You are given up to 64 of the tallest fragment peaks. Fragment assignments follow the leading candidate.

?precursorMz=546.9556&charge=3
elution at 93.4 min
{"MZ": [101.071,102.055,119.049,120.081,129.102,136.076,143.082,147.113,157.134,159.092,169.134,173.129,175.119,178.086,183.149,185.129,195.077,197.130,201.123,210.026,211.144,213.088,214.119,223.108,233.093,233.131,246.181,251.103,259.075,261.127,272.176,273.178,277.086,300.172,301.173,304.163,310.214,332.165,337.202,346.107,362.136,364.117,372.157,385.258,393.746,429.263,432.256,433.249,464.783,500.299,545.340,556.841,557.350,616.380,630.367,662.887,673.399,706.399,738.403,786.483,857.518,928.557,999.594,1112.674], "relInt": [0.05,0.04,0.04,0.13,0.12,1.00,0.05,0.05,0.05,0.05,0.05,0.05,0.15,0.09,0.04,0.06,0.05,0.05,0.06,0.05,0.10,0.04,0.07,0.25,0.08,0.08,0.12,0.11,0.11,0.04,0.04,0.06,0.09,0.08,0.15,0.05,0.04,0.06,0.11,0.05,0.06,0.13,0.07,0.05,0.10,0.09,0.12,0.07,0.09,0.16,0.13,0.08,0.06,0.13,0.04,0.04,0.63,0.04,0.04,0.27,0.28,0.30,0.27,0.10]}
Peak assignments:
- imm Y, 136.08
- y(6), 673.40
- y(9), 928.56
- y(8), 857.52
- y(7), 786.48
- y(10), 999.59
- a(2), 223.11
- y(10)^2, 500.30
- y(1), 175.12
- y(4), 545.34
- y(5), 616.38
- SEM(+15.99) internal, 364.12
- y(3), 432.26
- EM(+15.99)-H2O internal, 259.08
- y(6)^2, 337.20
- b(2), 251.10
- y(7)^2, 393.75
- y(11), 1112.67
- y(9)^2, 464.78
- y(8)^2, 429.26
- EM(+15.99) internal, 277.09
- y(11)^2, 556.84
- M(+15.99)I-CO internal, 233.13
- b(2)-H2O, 233.09
- AAA internal, 214.12
- b(3)-H2O, 362.14
- M(+15.99)IA internal, 332.17
- IA internal, 185.13
- y(4)^2, 273.18
- y(2), 304.16
- AA internal, 143.08
- IA-CO internal, 157.13
- SEM(+15.99)-H2O internal, 346.11
- imm E, 102.06
- y(14)-CH4SO^2, 706.40
- y(14)^2, 738.40
- y(12)^2, 630.37
- M(+15.99)I internal, 261.13
Candidate: YSEM(+15.99)IAAALGALKER, almost certain
PTMs: oxidation on M4 | Chemical formula: C71H119N19O23S | Monoisotopic mass: 1637.8447 Da | Precursor mass error: +0.2 ppm | Measured neutral mass: 1637.845 Da

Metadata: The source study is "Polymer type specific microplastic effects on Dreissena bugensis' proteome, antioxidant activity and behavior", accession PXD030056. Sampled organism(s): Dreissena rostriformis bugensis. Sample details: material: digestive gland. Protein cleavage by trypsin. Measurements were performed with Q Exactive HF-X as the instrument.